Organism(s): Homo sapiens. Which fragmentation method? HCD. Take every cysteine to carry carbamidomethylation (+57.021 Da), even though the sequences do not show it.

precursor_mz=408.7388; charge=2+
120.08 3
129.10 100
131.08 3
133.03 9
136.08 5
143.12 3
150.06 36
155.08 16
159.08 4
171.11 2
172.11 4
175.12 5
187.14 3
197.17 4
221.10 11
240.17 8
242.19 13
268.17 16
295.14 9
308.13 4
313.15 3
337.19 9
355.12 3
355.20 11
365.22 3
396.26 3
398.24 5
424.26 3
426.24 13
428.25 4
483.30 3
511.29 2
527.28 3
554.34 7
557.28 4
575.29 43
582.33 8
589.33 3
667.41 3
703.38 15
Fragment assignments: y6+ (575.29); y1+ (150.06); internal-PGI (268.17); y7+ (703.38); b2+ (242.19); internal-PGISA (426.24); internal-PGIS (355.20); y2+ (221.10); y3+ (308.13); y6-H2O+ (557.28); b4+ (396.26); b7+ (667.41)
Best hit: IKPGISAM (99%)
Calculated monoisotopic mass: 815.4575 Da; Precursor error: +6.8 ppm; Intensity explained: 43%; Protein: Ectonucleoside triphosphate diphosphohydrolase 7 (ENTPD7, Q9NQZ7); Residues: 130-137; Precursor neutral mass: 815.463 Da